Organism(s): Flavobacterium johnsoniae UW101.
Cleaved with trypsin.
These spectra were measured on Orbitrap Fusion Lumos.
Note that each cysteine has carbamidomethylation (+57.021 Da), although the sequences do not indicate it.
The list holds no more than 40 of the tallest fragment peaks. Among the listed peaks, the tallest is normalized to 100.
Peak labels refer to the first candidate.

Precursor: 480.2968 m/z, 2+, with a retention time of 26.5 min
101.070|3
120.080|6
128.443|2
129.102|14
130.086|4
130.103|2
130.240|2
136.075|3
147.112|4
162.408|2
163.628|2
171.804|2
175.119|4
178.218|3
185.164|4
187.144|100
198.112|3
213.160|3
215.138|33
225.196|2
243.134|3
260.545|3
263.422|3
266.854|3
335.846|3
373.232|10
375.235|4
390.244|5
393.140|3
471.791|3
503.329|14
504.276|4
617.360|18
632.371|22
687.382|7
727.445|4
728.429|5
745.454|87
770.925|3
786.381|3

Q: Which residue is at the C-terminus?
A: K = lysine.

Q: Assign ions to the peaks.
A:
y1	147.112
y3	390.244
y4	503.329
y5	632.371
y6	745.454
y6^2	373.232
b2	215.138
y1-H2O	129.102
y1-NH3	130.086
y6-H2O	727.445
y6-NH3	728.429
a2	187.144
int LE	243.134
y1-H2O iso1	130.103

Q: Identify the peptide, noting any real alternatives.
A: TILELSRK (99%)